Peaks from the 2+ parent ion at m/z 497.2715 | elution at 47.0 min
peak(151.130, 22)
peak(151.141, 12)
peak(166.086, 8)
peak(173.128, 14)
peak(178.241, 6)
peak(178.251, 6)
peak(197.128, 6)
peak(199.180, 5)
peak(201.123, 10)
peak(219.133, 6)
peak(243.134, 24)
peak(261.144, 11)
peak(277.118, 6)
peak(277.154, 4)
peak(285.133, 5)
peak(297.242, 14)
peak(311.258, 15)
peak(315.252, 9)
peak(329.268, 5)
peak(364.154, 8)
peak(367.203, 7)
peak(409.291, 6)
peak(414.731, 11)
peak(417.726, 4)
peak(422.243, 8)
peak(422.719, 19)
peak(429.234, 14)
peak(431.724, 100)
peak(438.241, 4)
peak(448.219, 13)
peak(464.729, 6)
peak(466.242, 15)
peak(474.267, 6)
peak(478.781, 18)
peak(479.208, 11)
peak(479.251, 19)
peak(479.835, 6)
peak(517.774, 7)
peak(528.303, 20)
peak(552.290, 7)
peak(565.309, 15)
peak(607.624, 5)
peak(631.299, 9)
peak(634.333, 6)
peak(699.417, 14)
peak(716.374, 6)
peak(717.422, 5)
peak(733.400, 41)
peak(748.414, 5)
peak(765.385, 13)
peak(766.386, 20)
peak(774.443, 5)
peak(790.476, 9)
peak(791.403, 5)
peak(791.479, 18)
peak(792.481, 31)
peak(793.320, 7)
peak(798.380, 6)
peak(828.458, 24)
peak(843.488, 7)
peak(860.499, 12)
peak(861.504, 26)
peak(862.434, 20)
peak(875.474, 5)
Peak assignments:
243.134: y2-H2O
261.144: y2
367.203: b7²⁺
422.719: b8-H2O²⁺
431.724: b8²⁺
466.242: b4
528.303: y5
634.333: b6
716.374: b7-NH3
733.400: b7
862.434: b8
Ranked matches:
- QHSIPAVEL: fairly high
PTMs: none | Calculated mass: 992.5291 Da | Explained intensity: 33% | Taxon: Homo sapiens | Observed mass: 992.528 Da

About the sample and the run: The analysed material came from Homo sapiens. Sample conditions: material: CD34-enriched hematopoietic progenitor cells from mobilized blood; clinical group: benign (no hematological malignancy); extract: HLA class I peptides (W6/32 immunoaffinity); method: nano-LC-MS/MS, Orbitrap Fusion Lumos, CID, positive. Note that the peptides were measured with no protease digestion. Method used for fragmentation: CID.